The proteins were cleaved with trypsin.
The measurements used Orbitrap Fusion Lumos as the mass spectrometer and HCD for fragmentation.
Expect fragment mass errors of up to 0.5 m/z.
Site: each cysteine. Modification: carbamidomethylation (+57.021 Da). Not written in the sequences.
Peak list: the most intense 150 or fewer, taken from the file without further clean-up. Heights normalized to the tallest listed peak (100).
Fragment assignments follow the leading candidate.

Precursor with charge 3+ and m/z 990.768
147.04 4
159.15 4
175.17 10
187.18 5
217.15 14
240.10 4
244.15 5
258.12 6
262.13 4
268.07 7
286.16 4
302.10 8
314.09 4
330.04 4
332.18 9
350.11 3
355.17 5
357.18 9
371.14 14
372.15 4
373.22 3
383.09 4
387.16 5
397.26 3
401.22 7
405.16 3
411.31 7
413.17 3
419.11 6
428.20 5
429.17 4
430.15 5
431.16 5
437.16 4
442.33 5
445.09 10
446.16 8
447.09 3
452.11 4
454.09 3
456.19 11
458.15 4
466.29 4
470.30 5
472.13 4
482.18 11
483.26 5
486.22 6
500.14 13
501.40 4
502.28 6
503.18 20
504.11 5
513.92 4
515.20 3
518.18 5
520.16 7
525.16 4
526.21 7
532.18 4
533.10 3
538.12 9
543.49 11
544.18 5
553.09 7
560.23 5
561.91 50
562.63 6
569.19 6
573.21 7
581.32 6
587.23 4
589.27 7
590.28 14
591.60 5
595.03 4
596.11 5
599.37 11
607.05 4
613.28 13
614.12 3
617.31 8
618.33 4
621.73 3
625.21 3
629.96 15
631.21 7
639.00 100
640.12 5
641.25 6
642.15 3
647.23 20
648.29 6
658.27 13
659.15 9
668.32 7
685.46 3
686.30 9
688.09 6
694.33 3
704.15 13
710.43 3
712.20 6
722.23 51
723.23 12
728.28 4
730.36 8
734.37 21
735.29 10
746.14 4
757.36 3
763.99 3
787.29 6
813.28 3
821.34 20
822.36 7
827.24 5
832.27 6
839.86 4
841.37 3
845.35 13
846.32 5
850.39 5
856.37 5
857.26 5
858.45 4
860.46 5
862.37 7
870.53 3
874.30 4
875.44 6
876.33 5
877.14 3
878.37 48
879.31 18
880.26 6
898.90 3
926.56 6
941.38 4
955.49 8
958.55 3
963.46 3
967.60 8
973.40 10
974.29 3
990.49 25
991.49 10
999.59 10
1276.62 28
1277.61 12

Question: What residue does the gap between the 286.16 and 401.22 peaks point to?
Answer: Observed difference: 115.06. Matching residue: aspartate (D). Residue mass: 115.03.

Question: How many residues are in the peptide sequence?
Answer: Number of residues: 30.

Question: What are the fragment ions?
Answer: y1 or y3++ 175.17, y2-H2O 244.15, a3 258.12, y2 262.13, b3 286.16, y3-NH3 332.18, b4 401.22, y4-H2O 428.20, y5 503.18, y5 13C 504.11, y12++ 561.91, y6 590.28, b6 617.31, b6 13C 618.33, b12++ or y14-H2O++ 629.96, y14++ 639.00, y7 647.23, y7 13C 648.29, b7 730.36, y8 734.37, y8 13C 735.29, y9 821.34, y9 13C 822.36, b8 845.35, b8 13C 846.32, y10 878.37, y10 13C 879.31, b9 or b19++ 973.40, y21++ 999.59, y14 1276.62, y14 13C 1277.61

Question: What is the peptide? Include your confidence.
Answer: VSVDSELDQPSTSM(ox)SDPGPFGSSGSGPSSR
Reliability: near certain, 99%

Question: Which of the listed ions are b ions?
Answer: b3, b4, b6, b7 and b8.